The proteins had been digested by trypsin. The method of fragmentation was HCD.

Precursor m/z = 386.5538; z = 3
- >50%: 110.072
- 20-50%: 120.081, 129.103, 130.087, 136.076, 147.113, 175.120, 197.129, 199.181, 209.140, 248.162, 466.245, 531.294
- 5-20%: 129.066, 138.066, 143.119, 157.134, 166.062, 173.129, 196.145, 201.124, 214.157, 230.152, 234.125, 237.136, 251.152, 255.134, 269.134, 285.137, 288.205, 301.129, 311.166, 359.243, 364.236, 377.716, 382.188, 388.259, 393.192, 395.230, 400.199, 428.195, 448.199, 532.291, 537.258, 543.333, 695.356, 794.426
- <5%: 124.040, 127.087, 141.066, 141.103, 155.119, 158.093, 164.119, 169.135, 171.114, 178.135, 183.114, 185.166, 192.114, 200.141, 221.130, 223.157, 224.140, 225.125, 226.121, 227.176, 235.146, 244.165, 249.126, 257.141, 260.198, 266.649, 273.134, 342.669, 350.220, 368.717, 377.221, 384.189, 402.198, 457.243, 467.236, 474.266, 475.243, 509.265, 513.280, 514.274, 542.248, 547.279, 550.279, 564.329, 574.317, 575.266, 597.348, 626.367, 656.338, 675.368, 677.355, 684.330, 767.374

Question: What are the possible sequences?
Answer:
  LIHVYHFTK (confidence 99%)

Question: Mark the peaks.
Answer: 110.072 [imm. H] | 120.081 [imm. F] | 129.103 [y1-H2O] | 130.087 [y1-NH3] | 136.076 [imm. Y] | 147.113 [y1] | 199.181 [a2] | 209.140 [int. HV-CO] | 221.130 [int. FT-CO] | 223.157 [int. IH-CO] | 227.176 [b2] | 230.152 [y2-H2O] | 237.136 [int. HV] | 248.162 [y2] | 249.126 [int. FT] | 251.152 [int. IH] | 257.141 [int. HF-CO] | 266.649 [y4++] | 273.134 [int. YH-CO] | 285.137 [int. HF] | 301.129 [int. YH] | 311.166 [y7+++] | 350.220 [int. IHV] | 364.236 [b3] | 377.221 [y3-H2O] | 395.230 [y3] | 400.199 [int. HVY] | 448.199 [int. YHF] | 457.243 [y7-H2O++] | 466.245 [y7++] | 532.291 [y4] | 537.258 [int. HVYH] | 626.367 [b5] | 695.356 [y5] | 794.426 [y6]